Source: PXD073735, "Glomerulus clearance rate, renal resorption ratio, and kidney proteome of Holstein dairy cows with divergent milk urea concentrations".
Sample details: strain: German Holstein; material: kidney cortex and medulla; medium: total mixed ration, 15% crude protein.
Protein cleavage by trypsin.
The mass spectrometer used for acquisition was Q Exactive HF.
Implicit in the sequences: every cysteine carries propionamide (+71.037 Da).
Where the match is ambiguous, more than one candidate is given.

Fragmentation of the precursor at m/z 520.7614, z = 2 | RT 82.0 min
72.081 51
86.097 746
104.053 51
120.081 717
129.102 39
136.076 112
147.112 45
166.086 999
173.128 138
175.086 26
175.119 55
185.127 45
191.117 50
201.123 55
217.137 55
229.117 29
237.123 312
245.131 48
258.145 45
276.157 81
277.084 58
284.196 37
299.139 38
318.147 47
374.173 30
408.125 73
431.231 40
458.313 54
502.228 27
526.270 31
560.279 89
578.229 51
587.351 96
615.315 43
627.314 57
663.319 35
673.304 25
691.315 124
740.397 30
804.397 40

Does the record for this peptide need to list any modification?
Yes, the peptide carries oxidation on M4.

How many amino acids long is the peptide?
Length: 9 residues.

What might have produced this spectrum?
LGLM[Oxidation]EMIAF
Estimated confidence: probable
Could also be: LGLMEM[Oxidation]IAF (unlikely)
The site of the modification is ambiguous.

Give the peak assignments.
166.086 y1, 86.097 imm L/I, 120.081 imm F, 237.123 y2, 691.315 b6, 560.279 b5, 408.125 int(M[Oxidation]EM), 277.084 int(M[Oxidation]E), 627.314 b6-CH4SO, 217.137 int(MI-CO), 104.053 imm M, 245.131 int(MI), 318.147 int(GLM[Oxidation]), 185.127 int(IA), 804.397 b7, 431.231 b4, 284.196 b3, 663.319 a6, 374.173 int(EMI), 740.397 b7-CH4SO, 673.304 b6-H2O

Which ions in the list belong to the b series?
b3, b4, b5, b6 and b7.

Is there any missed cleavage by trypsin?
No.

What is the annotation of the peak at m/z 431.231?
The peak at m/z 431.231 is the ion b4, which here means the first 4 residues (LGLM), charge 1+.